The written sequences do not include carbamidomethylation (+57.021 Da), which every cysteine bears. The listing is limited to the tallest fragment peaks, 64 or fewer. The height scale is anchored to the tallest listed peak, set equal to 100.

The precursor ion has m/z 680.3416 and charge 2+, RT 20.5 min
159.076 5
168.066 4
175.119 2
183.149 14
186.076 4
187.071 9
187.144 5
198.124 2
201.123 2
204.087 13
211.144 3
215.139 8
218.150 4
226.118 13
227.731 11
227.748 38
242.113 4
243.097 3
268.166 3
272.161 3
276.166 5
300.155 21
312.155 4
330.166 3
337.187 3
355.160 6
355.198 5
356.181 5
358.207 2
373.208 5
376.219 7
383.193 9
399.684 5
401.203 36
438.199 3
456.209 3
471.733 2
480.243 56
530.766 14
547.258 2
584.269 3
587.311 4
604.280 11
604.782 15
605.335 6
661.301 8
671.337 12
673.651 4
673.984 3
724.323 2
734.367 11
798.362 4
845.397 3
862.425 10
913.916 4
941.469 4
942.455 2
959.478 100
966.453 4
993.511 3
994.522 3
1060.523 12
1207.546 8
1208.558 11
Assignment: ADLTPQETQGTAK
Certainty: very strong
Other possibilities: none found
Mods: none
Chemical formula: C56H94N16O23
Theoretical neutral mass: 1358.6678 Da
Error: +0.6 ppm
Share of listed intensity explained: 65%
Bonds covered: 7 of 12
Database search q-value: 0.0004
Precursor neutral mass: 1358.669 Da
Residues whose order the peaks leave open: A1-D2, E7-Q9, G10-T11, A12-K13
Fragment ions: a2 159.076, b2 187.071, int LT-28 187.144, int PQ-28 198.124, y2-17 201.123, int LT 215.139, y2 218.150, int PQ 226.118, a3 272.161, b3 300.155, int DLT-18 312.155, int DLT 330.166, int PQE 355.160, y4-18 358.207, a4 373.208, y4 376.219, b4-18 383.193, b4 401.203, int TPQE 456.209, y9-17(2+) 471.733, y9(2+) 480.243, y10(2+) 530.766, int PQETQ 584.269, y11(2+) 587.311, precursor-18(2+) 671.337, y7 734.367, y8-17 845.397, y8 862.425, y9-18 941.469, y9-17 942.455, y9 959.478, b9-18 966.453, y10 1060.523

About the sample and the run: Peptides were produced with trypsin as the protease. Tandem mass spectra were obtained by HCD.